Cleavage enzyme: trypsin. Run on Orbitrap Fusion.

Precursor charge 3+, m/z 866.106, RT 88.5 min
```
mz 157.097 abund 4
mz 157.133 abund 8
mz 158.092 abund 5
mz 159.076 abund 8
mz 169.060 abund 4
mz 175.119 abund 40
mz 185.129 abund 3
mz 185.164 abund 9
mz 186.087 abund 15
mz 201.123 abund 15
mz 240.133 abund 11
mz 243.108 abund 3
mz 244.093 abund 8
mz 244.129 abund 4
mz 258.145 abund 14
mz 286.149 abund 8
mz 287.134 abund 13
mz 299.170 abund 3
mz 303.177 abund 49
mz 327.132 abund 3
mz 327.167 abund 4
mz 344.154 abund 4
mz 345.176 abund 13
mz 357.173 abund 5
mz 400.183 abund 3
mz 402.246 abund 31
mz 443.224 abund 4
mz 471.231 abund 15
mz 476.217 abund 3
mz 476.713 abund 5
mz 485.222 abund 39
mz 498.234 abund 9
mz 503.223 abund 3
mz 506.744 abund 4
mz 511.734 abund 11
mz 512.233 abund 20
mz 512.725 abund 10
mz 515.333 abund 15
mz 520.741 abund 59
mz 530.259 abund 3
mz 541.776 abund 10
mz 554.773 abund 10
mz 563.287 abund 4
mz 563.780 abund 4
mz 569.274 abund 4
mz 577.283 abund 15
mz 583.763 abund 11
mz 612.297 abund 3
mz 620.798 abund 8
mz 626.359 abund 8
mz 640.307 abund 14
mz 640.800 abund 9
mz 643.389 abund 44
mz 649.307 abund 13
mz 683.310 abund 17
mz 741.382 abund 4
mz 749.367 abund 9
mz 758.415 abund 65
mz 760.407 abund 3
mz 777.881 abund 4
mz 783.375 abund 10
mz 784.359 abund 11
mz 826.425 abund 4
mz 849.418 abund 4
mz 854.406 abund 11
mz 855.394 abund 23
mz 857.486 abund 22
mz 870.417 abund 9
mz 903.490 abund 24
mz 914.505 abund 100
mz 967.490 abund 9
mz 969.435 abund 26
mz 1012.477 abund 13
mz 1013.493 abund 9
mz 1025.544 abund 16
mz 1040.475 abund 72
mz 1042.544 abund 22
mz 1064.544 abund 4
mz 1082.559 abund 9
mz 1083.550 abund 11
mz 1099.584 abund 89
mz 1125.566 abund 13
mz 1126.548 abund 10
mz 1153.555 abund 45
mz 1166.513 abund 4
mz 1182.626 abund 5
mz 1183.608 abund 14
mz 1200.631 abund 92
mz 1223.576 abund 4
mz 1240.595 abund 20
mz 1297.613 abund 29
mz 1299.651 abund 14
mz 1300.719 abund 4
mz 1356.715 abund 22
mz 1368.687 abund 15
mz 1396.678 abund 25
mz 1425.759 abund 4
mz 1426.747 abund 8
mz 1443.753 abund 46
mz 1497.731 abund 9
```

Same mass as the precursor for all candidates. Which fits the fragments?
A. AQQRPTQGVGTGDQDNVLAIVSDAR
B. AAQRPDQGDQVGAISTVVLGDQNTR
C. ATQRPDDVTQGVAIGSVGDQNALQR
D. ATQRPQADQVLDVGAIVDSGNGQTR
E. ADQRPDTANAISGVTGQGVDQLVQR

Final answer: E, ADQRPDTANAISGVTGQGVDQLVQR.

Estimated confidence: near certain, 99%
Fragment assignments: 157.097 (int. GV), 157.133 (int. AI-CO), 158.092 (y1-NH3), 159.076 (a2), 169.060 (b2-H2O), 175.119 (y1), 185.129 (int. AI), 186.087 (int. AN), 201.123 (int. IS), 240.133 (int. ISG-H2O), 243.108 (int. GQG), 244.093 (int. DQ), 244.129 (int. SGV), 258.145 (int. ISG), 286.149 (y2-NH3), 287.134 (a3), 299.170 (int. NAI), 303.177 (y2), 344.154 (int. TGQG), 345.176 (int. SGVT), 400.183 (int. QGVD), 402.246 (y3), 471.231 (b4), 476.217 (b9-H2O(2+)), 476.713 (b9-NH3(2+)), 485.222 (b9(2+)), 511.734 (b10-H2O(2+)), 512.233 (b10-NH3(2+)), 515.333 (y4), 520.741 (b10(2+)), 577.283 (b11(2+)), 620.798 (b12(2+)), 626.359 (y5-NH3), 640.307 (b13-H2O(2+)), 640.800 (b13-NH3(2+)), 643.389 (y5), 649.307 (b13(2+)), 683.310 (b6), 741.382 (y6-NH3), 749.367 (b15(2+)), 758.415 (y6), 777.881 (b16(2+)), 784.359 (b7), 855.394 (b8), 857.486 (y7), 870.417 (b18(2+)), 914.505 (y8), 969.435 (b9), 1012.477 (a10), 1025.544 (y9-NH3), 1040.475 (b10), 1082.559 (y10-NH3), 1099.584 (y10), 1125.566 (a11), 1153.555 (b11), 1182.626 (y11-H2O), 1183.608 (y11-NH3), 1200.631 (y11), 1240.595 (b12), 1297.613 (b13), 1356.715 (y13), 1368.687 (a14), 1396.678 (b14), 1443.753 (y14), 1497.731 (b15)